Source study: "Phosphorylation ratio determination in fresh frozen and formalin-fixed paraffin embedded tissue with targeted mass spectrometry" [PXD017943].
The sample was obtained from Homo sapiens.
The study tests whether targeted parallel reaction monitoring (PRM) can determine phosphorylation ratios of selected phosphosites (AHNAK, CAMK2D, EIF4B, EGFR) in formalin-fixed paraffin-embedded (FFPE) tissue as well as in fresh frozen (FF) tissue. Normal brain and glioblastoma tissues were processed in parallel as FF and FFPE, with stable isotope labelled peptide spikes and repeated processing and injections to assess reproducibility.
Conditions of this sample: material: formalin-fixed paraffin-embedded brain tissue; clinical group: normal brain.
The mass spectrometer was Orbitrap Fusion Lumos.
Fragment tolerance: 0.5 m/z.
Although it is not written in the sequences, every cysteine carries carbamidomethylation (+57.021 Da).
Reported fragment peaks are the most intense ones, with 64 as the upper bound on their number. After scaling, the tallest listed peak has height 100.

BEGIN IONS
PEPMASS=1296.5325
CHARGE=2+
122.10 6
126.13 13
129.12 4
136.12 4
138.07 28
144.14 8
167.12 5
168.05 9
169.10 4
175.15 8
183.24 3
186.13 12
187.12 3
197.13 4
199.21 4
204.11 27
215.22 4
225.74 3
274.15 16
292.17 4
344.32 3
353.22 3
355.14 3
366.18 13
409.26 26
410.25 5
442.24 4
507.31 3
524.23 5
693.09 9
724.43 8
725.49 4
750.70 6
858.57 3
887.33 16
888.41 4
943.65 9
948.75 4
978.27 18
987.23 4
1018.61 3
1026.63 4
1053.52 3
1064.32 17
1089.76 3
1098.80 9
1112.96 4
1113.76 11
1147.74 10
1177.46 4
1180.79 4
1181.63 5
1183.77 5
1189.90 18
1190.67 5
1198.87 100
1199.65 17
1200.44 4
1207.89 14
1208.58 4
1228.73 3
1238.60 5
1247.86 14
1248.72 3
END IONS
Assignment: AES(ph)GDS(ph)LGSEDRDLLYSIDAYR (confidence 0.85); or AES(ph)GDSLGS(ph)EDRDLLYSIDAYR (confidence 0.15)
These differ only in where the modification sits.
Formula: C102H160N28O47P2
Calculated mass: 2591.0466 Da
Precursor error: +1.5 ppm
Cleavages seen: 10 of 21
From protein: Anillin (ANLN, Q9NQW6)
Protein positions: 656-677
Organism: Homo sapiens
Measured neutral mass: 2591.050 Da
Fragment matches (best match):
- 409.26: y3
- 978.27: y17-H3PO4++ or b17++
- 1064.32: y19-H3PO4++
- 887.33: y7
- 1247.86: p-H3PO4++
- 1113.76: y9
- 1147.74: y20-H3PO4++
- 693.09: y11++
- 943.65: y16++
- 175.15: y1
- 724.43: y6
- 524.23: y4
- 410.25: y3 iso1
- 888.41: y7 iso1
- 136.12: imm. Y
- 725.49: y6 iso1
- 442.24: b5-H3PO4
- 183.24: b2-H2O
- 858.57: y14++
- 1228.73: y10
- 507.31: y4-NH3